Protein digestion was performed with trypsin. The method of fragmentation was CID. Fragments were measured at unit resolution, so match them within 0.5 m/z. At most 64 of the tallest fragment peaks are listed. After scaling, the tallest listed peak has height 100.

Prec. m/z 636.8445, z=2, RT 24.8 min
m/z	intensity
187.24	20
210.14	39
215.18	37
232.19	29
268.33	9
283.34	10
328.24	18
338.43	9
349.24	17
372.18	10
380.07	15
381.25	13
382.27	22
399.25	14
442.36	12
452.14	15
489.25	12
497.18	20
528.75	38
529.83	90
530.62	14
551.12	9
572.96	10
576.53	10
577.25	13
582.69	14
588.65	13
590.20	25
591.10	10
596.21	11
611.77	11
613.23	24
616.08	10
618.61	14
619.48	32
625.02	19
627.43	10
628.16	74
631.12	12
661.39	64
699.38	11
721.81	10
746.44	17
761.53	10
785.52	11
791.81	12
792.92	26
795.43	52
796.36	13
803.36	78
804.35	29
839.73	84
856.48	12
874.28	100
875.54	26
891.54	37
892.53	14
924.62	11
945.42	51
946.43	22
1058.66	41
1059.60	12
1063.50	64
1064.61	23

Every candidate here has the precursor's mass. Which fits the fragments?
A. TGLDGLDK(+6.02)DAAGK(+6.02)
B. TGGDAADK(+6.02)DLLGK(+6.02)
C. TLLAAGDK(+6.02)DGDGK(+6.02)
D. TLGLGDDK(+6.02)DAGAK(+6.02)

TLLAAGDK(+6.02)DGDGK(+6.02), candidate C.

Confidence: 99%
Peak identities: a2 = 187.24, y2 = 210.14, b2 = 215.18, b3 = 328.24, y4 = 382.27, b4 = 399.25, a5 = 442.36, b5-H2O = 452.14, y5 = 497.18, y11 2+ = 529.83, prec-H2O 2+ = 628.16, y7 = 746.44, y8 = 803.36, y8 isotope = 804.35, y9 = 874.28, b9 = 891.54, b9 isotope = 892.53, y10 = 945.42, y10 isotope = 946.43, y11 = 1058.66, y11 isotope = 1059.60, b11 = 1063.50, b11 isotope = 1064.61